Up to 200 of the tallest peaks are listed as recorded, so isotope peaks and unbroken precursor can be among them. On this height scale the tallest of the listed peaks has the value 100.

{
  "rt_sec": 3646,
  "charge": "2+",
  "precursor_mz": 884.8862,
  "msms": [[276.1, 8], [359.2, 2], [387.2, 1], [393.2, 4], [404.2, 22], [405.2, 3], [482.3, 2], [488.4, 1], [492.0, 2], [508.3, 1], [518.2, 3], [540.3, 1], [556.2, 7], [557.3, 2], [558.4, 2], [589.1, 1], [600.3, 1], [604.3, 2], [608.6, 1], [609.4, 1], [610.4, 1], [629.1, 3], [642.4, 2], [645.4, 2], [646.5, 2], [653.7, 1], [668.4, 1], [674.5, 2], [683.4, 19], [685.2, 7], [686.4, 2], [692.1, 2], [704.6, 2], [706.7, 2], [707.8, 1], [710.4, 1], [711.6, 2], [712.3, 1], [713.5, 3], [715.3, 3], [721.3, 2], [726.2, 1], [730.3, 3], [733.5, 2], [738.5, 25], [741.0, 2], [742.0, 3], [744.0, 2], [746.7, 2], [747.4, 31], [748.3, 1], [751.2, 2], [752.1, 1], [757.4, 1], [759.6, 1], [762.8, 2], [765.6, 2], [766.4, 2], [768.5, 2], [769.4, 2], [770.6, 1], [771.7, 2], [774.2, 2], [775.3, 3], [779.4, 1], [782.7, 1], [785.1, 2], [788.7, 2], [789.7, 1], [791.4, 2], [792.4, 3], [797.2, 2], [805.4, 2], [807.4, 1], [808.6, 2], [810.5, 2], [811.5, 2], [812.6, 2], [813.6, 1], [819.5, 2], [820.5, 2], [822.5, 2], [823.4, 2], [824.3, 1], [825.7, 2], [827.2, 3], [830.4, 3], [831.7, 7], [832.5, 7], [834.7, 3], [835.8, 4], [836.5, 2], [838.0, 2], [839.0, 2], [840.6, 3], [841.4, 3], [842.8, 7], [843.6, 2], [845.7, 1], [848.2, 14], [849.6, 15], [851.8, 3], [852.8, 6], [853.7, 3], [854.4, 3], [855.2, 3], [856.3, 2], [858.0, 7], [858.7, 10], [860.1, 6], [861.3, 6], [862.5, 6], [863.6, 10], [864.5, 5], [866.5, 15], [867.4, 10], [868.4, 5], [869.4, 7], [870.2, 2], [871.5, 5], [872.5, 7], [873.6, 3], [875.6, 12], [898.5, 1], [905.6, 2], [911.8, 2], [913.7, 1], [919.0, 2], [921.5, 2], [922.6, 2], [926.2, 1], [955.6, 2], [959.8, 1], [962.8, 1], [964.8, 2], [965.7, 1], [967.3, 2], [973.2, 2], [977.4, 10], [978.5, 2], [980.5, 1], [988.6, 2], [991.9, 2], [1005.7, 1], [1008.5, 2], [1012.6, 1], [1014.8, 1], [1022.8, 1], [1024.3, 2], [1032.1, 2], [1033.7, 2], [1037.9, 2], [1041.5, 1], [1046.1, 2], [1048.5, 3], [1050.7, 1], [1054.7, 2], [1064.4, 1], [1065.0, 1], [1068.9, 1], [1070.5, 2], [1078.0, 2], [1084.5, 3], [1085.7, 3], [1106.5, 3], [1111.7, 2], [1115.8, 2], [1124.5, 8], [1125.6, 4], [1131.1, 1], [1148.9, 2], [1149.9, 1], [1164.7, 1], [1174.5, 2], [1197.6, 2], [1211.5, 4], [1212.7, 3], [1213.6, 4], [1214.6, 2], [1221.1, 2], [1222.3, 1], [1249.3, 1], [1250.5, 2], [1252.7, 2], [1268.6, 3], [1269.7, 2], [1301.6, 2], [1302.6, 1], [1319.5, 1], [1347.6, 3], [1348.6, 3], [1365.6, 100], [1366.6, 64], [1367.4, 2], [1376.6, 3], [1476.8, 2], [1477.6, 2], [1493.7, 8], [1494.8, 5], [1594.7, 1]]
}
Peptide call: [+57.0215]-FAQPGSFEYEYAM[+15.9949]R
Reliability: 0.70
Interpreted peaks: 393.2 is y(3), 556.2 is y(4), 848.2 is y(6), 977.4 is y(7), 1124.5 is y(8), 1211.5 is y(9), 1268.6 is y(10), 1365.6 is y(11), 683.4 is y(11)²⁺, 747.4 is y(12)²⁺, 276.1 is b(2), 404.2 is b(3), 792.4 is b(7), 921.5 is b(8), 1084.5 is b(9), 1213.6 is b(10), 1376.6 is b(11), 830.4 is y(6)-H2O, 1106.5 is y(8)-H2O, 1347.6 is y(11)-H2O, 738.5 is y(12)-H2O²⁺, 775.3 is b(7)-NH3, 875.6 is prec-H2O²⁺, 405.2 is b(3) iso1, 557.3 is y(4) iso1, 922.6 is b(8) iso1, 978.5 is y(7) iso1, 1125.6 is y(8) iso1, 1212.7 is y(9) iso1, 1214.6 is b(10) iso1, 1269.7 is y(10) iso1, 1366.6 is y(11) iso1

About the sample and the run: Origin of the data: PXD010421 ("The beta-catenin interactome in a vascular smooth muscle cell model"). The sample originates from Rattus norvegicus. Affinity purification of beta-catenin from rat aortic vascular smooth muscle cells (A10) followed by LC-MS/MS to identify novel beta-catenin interacting proteins. Anti-beta-catenin immunoprecipitates were compared with pre-immune rabbit serum negative control pull-downs from separate biological replicates. The sample: strain: A10 (ATCC CRL-1476); material: aortic vascular smooth muscle cells; medium: high glucose DMEM with 10% fetal bovine serum; treatment: anti-beta-catenin antibody pull-down; extract: immunoprecipitate eluate. Cleavage enzyme: trypsin. Acquired on LTQ Orbitrap Elite with CID. MS2 resolution: low (0.5 m/z tolerance).